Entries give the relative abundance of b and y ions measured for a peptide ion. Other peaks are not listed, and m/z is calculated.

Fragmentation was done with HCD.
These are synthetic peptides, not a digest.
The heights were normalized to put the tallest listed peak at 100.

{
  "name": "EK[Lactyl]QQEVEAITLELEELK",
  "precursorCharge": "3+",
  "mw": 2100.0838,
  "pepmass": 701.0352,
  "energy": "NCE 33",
  "Mz": [147.113, 260.197, 293.645, 330.166, 358.167, 389.239, 407.701, 472.222, 507.741, 518.282, 564.283, 586.283, 614.806, 631.366, 715.326, 760.409, 814.394, 873.493, 943.437, 974.540, 1014.474, 1087.625, 1127.558, 1158.662, 1287.704],
  "RelativeIntensity": [19, 21, 3, 13, 20, 15, 21, 24, 7, 23, 2, 11, 2, 31, 63, 59, 28, 52, 20, 100, 23, 27, 2, 18, 13],
  "assignment": ["y1", "y2", "b4^2", "b2", "b5^2", "y3", "b6^2", "b7^2", "b8^2", "y4", "b9^2", "b4", "b10^2", "y5", "b5", "y6", "b6", "y7", "b7", "y8", "b8", "y9", "b9", "y10", "y11"]
}

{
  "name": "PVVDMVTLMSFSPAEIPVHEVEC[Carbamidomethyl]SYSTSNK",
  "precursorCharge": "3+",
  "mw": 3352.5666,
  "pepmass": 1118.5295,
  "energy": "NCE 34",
  "Mz": [147.113, 197.128, 261.156, 296.197, 348.188, 411.224, 536.267, 542.264, 641.333, 699.331, 720.807, 742.380, 818.867, 946.393, 1023.975, 1075.436, 1174.505, 1303.547, 1440.606, 1636.727],
  "RelativeIntensity": [18, 80, 13, 35, 18, 100, 16, 46, 13, 7, 8, 17, 25, 10, 10, 15, 11, 13, 17, 47],
  "assignment": ["y1", "b2", "y2", "b3", "y3", "b4", "y5", "b5", "b6", "y6", "y12^2", "b7", "y14^2", "y8", "y18^2", "y9", "y10", "y11", "y12", "y14"]
}

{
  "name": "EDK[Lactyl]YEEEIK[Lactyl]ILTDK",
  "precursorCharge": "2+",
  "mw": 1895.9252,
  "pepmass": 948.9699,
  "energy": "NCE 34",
  "Mz": [147.113, 245.077, 262.140, 363.187, 445.193, 476.271, 589.356, 608.256, 737.299, 789.472, 866.341, 884.449, 902.556, 995.384, 1031.598, 1160.641, 1289.683, 1452.747],
  "RelativeIntensity": [40, 4, 39, 71, 100, 90, 53, 7, 6, 43, 5, 6, 17, 5, 18, 31, 35, 21],
  "assignment": ["y1", "b2", "y2", "y3", "b3", "y4", "y5", "b4", "b5", "y6", "b6", "y13^2", "y7", "b7", "y8", "y9", "y10", "y11"]
}

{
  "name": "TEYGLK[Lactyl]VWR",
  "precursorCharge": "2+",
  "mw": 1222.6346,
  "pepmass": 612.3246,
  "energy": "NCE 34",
  "Mz": [175.119, 231.098, 330.695, 361.198, 387.237, 394.161, 451.182, 460.267, 497.279, 660.383, 773.467, 830.488, 993.552, 1122.594],
  "RelativeIntensity": [27, 42, 2, 18, 4, 2, 2, 20, 8, 36, 15, 68, 100, 4],
  "assignment": ["y1", "b2", "y4^2", "y2", "y5^2", "b3", "b4", "y3", "y7^2", "y4", "y5", "y6", "y7", "y8"]
}

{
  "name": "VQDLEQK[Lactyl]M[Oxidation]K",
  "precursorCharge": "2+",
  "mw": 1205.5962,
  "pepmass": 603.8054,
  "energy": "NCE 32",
  "Mz": [147.113, 228.134, 294.148, 343.161, 432.728, 456.245, 494.264, 554.271, 585.288, 622.323, 751.365, 864.450, 913.463, 979.477, 1060.498, 1107.535],
  "RelativeIntensity": [32, 100, 29, 58, 1, 1, 24, 12, 1, 40, 35, 31, 1, 94, 1, 7],
  "assignment": ["y1", "b2", "y2", "b3", "y6^2", "b4", "y3", "y8^2", "b5", "y4", "y5", "y6", "b7", "y7", "b8", "y8"]
}